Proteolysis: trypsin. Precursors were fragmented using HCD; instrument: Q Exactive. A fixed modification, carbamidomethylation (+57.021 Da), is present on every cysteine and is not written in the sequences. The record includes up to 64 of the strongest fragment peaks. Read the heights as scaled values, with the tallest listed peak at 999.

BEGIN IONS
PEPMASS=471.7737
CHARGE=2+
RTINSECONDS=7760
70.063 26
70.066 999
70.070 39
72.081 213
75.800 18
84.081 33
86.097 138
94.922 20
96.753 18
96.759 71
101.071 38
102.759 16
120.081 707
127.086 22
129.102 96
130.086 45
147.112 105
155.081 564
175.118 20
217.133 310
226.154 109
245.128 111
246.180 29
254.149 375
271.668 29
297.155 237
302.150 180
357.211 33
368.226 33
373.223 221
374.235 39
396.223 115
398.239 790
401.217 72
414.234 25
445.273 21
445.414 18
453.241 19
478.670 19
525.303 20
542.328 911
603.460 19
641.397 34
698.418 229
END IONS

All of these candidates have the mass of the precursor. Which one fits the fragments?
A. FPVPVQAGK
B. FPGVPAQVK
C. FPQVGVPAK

Answer: B, FPGVPAQVK.

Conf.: confident
Annotation: 147.112 y1 | 246.180 y2 | 374.235 y3 | 445.273 y4 | 542.328 y5 | 271.668 y5 2+ | 641.397 y6 | 698.418 y7 | 398.239 y8 2+ | 245.128 b2 | 302.150 b3 | 401.217 b4 | 129.102 y1-H2O | 130.086 y1-NH3 | 357.211 y3-NH3 | 525.303 y5-NH3 | 217.133 a2 | 373.223 a4 | 127.086 internal-PG-CO | 155.081 internal-PG | 254.149 internal-PGV | 297.155 internal-PAQ | 396.223 internal-VPAQ | 70.066 immonium P | 72.081 immonium V | 84.081 immonium K-NH3 | 101.071 immonium Q | 120.081 immonium F